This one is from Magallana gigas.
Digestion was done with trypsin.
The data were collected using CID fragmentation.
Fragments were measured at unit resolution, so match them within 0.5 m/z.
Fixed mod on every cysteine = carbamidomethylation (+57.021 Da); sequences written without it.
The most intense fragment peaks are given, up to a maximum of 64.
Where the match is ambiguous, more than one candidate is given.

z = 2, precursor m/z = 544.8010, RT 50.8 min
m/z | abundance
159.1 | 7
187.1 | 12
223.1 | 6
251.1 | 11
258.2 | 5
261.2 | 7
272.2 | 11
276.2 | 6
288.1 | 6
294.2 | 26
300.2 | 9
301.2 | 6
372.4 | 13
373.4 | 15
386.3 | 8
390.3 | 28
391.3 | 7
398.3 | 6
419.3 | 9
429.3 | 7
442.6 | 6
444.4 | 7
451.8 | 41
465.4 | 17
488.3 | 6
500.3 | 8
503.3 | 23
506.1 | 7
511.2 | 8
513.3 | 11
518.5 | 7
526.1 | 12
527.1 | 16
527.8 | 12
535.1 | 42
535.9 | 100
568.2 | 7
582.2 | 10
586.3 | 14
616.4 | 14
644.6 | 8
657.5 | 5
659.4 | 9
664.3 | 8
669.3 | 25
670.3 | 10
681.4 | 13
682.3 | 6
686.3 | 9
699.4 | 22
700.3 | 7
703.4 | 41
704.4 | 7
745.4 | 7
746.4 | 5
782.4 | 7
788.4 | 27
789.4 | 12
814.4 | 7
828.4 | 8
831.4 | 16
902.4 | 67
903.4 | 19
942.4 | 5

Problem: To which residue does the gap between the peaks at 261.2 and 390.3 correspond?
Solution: A gap of 129.1 fits glutamate (E), residue mass 129.0.

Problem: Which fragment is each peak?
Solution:
261.2	y2 +NK
390.3	y3 +E
503.3	y4 +I
616.4	y5 +L
703.4	y6 +S
831.4	y7 +Q
902.4	y8 +A
451.8	y8(2+)
187.1	b2 +SV
258.2	b3 +A
386.3	b4 +Q
586.3	b6 +SL
699.4	b7 +I
828.4	b8 +E
942.4	b9 +N
814.4	y7-17
568.2	b6-18
681.4	b7-18
159.1	a2
535.9	p-18(2+)
391.3	y3 M+1
700.3	b7 M+1
704.4	y6 M+1
903.4	y8 M+1

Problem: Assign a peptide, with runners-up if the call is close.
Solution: {"SVAQSLIENK": "99%"}

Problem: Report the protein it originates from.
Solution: ADP-ribosylhydrolase ARH3 (A0A8W8ISW5), residues 79 to 88 (other genes whose proteins hold it: 2).

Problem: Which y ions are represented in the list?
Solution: y2, y3, y4, y5, y6, y7 and y8.

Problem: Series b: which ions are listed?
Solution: b2, b3, b4, b6, b7, b8 and b9.